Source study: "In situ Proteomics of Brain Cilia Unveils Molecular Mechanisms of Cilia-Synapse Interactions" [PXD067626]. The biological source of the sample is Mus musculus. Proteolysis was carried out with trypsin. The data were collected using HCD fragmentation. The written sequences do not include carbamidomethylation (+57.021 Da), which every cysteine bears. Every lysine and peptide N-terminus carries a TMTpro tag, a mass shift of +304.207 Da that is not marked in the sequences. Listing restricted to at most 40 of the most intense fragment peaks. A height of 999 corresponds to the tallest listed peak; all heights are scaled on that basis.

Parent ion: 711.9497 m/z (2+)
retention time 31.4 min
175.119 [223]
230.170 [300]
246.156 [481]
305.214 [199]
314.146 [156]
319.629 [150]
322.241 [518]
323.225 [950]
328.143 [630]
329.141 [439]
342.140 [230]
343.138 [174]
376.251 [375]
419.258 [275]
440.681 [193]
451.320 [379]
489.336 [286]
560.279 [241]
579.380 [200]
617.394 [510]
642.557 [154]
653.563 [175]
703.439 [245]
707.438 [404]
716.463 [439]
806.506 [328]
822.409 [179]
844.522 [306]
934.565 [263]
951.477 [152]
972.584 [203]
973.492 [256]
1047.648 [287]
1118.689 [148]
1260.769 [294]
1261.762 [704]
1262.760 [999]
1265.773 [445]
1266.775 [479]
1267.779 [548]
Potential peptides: {"ALQVQQK": "60%", "ALVQQQK": "15%", "none of these": "25%"}
The order of two neighbouring residues is in doubt.
Observed mass: 1421.885 Da
Explained peaks for the first candidate: 451.320 y1; 579.380 y2; 707.438 y3; 806.506 y4; 934.565 y5; 1047.648 y6; 376.251 b1; 489.336 b2; 617.394 b3; 716.463 b4; 844.522 b5; 972.584 b6; 703.439 parent-NH3^2; 305.214 intact tag